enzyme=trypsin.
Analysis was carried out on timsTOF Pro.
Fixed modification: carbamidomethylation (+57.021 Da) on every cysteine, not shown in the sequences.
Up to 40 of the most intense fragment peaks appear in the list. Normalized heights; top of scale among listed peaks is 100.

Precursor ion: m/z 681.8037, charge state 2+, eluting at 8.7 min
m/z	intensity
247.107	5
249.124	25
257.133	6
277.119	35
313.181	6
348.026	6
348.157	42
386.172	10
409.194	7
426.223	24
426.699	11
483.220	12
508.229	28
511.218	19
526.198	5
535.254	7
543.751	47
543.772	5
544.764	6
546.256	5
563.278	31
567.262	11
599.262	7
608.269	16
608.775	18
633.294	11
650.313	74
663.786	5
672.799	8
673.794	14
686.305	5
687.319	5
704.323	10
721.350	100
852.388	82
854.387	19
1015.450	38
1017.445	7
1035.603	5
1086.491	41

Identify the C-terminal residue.
Arginine, symbol R.

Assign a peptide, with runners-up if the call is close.
FEAYMASHNHR 99%

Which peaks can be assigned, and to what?
426.223 → y3
563.278 → y4
650.313 → y5
721.350 → y6
852.388 → y7
426.699 → y7^2
1015.450 → y8
508.229 → y8^2
1086.491 → y9
543.751 → y9^2
608.269 → y10^2
277.119 → b2
348.157 → b3
511.218 → b4
409.194 → y3-NH3
546.256 → y4-NH3
633.294 → y5-NH3
704.323 → y6-NH3
599.262 → y10-H2O^2
249.124 → a2
483.220 → a4
672.799 → parent-H2O^2
608.775 → y10^2 iso1